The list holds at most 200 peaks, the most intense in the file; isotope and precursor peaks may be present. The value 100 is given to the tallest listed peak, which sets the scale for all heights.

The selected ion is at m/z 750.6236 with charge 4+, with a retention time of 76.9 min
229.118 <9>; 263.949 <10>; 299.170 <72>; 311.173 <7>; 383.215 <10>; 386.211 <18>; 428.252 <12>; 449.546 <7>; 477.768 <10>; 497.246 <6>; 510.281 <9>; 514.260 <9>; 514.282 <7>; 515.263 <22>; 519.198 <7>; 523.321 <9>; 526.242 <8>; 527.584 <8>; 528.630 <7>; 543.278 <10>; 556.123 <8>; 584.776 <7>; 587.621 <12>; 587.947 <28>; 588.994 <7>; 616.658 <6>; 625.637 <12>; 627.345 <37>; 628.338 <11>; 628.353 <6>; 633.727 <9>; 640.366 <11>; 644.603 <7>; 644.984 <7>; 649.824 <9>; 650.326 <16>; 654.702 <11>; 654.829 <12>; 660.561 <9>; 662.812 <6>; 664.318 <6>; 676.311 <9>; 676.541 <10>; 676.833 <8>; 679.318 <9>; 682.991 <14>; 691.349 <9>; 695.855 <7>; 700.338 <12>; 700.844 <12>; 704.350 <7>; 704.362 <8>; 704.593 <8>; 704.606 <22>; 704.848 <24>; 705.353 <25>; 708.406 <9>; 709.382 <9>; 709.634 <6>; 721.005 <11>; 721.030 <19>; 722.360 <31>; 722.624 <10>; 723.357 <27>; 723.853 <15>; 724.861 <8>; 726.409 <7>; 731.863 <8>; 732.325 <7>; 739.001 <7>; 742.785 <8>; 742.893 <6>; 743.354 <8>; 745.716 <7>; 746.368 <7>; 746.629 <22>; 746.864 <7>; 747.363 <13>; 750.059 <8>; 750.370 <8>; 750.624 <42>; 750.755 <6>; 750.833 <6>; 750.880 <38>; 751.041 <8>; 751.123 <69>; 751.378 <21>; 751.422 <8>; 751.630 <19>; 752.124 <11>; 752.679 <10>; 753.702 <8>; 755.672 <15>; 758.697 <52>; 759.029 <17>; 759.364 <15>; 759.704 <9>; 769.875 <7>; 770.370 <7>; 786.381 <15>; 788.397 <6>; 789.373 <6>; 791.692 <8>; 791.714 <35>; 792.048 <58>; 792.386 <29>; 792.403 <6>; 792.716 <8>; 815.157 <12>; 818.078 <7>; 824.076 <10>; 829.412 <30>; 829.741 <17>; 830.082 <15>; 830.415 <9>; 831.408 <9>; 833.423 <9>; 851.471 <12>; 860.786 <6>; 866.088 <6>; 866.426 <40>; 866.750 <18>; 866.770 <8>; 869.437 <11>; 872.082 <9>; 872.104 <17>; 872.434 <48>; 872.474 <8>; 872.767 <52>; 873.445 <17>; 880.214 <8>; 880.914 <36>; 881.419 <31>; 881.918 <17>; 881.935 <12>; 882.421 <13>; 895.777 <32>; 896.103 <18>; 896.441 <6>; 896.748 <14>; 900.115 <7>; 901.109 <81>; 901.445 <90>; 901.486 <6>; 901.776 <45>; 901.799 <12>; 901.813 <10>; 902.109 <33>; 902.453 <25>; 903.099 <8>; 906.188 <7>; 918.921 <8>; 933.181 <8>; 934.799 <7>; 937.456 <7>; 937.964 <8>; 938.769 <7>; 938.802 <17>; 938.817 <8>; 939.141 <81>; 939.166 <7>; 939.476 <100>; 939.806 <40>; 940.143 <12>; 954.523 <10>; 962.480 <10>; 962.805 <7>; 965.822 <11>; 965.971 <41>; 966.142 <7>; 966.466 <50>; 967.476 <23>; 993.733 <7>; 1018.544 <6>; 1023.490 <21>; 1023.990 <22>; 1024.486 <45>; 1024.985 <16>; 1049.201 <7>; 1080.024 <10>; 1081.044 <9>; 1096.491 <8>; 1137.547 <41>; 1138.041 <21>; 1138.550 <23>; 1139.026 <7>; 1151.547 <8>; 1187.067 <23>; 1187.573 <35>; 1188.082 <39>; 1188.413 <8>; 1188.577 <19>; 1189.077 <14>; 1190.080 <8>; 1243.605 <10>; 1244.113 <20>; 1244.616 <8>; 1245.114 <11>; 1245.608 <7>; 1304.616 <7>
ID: NALSQIVDIDGIWEGTRDFVAC[+57.0215]NHLR (confidence 90%)
Calculated monoisotopic mass: 2998.4719 Da
Precursor mass error: -2.2 ppm
Intensity explained: 48%
What each peak is: b3 = 299.170 | internal SQIV = 428.252 | b5 = 514.260 | y14^3 = 587.621 | b6 = 627.345 | b6 isotope = 628.353 | y24^4 = 704.350 | y24^4 isotope = 704.606 | b7-18 = 708.406 | b7-17 = 709.382 | b7 = 726.409 | parent-17^4 = 746.368 | parent^4 = 750.624 | parent^4 isotope = 750.880 | y19^3 = 758.697 | y19^3 isotope = 759.029 | y19^3 2nd isotope = 759.364 | y19^3 3rd isotope = 759.704 | y20^3 = 791.714 | y20^3 isotope = 792.048 | y20^3 2nd isotope = 792.386 | y20^3 3rd isotope = 792.716 | y21^3 = 829.412 | y21^3 isotope = 829.741 | y21^3 2nd isotope = 830.082 | y21^3 3rd isotope = 830.415 | y7 = 869.437 | y22^3 = 872.104 | y22^3 isotope = 872.434 | y22^3 2nd isotope = 872.767 | y14^2 = 880.914 | y14^2 isotope = 881.419 | y14^2 2nd isotope = 881.918 | y14^2 3rd isotope = 882.421 | y23^3 = 901.109 | y23^3 isotope = 901.445 | y23^3 2nd isotope = 901.776 | y23^3 3rd isotope = 902.109 | y15^2 = 937.456 | y15^2 isotope = 937.964 | y24^3 = 938.802 | b9 = 954.523 | y25^3 = 962.480 | y16^2 = 965.971 | y16^2 isotope = 966.466 | y17^2 = 1023.490 | y17^2 isotope = 1023.990 | y17^2 2nd isotope = 1024.486 | y17^2 3rd isotope = 1024.985 | y18^2 = 1080.024 | y19^2 = 1137.547 | y19^2 isotope = 1138.041 | y19^2 2nd isotope = 1138.550 | y20^2 = 1187.067 | y20^2 isotope = 1187.573 | y20^2 2nd isotope = 1188.082 | y20^2 3rd isotope = 1188.577 | y21^2 = 1243.605 | y21^2 isotope = 1244.113 | y21^2 2nd isotope = 1244.616 | y21^2 3rd isotope = 1245.114

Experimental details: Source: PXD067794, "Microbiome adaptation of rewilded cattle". Derived from Bos taurus. Experimental condition: material: feces; setting: rewilded free-ranging herd, forest and coastal foraging; extract: microbial cell protein, in-gel tryptic digest. Protease for the digest: trypsin. Tandem mass spectra were obtained on timsTOF Pro.